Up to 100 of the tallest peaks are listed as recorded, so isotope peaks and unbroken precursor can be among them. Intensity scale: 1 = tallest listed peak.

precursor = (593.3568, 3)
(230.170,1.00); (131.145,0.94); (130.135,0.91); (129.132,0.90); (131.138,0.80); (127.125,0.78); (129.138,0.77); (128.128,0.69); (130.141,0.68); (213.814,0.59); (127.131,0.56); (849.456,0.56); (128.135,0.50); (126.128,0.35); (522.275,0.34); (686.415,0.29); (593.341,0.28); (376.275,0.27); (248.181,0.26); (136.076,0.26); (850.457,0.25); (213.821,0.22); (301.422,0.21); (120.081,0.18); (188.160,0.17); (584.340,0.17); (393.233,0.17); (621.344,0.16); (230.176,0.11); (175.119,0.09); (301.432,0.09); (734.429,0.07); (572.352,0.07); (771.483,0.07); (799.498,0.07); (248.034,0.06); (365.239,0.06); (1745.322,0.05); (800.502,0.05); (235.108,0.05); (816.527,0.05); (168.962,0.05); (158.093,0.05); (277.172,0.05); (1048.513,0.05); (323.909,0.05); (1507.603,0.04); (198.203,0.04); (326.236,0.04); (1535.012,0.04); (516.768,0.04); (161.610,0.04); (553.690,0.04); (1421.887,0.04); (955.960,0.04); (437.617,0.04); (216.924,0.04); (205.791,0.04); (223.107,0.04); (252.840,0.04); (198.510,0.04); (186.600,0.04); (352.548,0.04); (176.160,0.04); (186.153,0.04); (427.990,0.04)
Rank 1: [TMT6plex]-YEVLDLLGNRK[TMT6plex]
Assignment confidence: almost certain
Formula: C75[13C]8H138N18[15N]2O22
Monoisotopic mass: 1777.0504 Da
Precursor error: -1.0 ppm
Explained intensity: 75%
Cleavages seen: 7 of 10
Species: Mus musculus
Neutral mass: 1777.049 Da
Residues the ladder does not order: L7-R10
Explained peaks:
  376.275 y1
  816.527 y5
  393.233 b1
  522.275 b2
  621.344 b3
  734.429 b4
  849.456 b5
  686.415 y4-NH3
  799.498 y5-NH3
  365.239 a1
  136.076 imm(Y)
  230.170 intact tag
  126.128 reporter ion
  127.125 reporter ion
  127.131 reporter ion
  128.128 reporter ion
  128.135 reporter ion
  129.132 reporter ion
  129.138 reporter ion
  130.135 reporter ion
  130.141 reporter ion
  131.138 reporter ion
  131.145 reporter ion
  800.502 y5-NH3 13C
  850.457 b5 13C

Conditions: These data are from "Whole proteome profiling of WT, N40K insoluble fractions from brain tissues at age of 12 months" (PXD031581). The sample was sourced from Mus musculus. Sample details: run type: fraction series; material: hippocampus; time: 12 months of age; extract: RIPA-insoluble fraction (8 M urea, 2% SDS); tmt mix: wild type and N40K transgenic; fraction: 28. Proteolysis: trypsin. How were the spectra acquired? On Q Exactive HF, using HCD.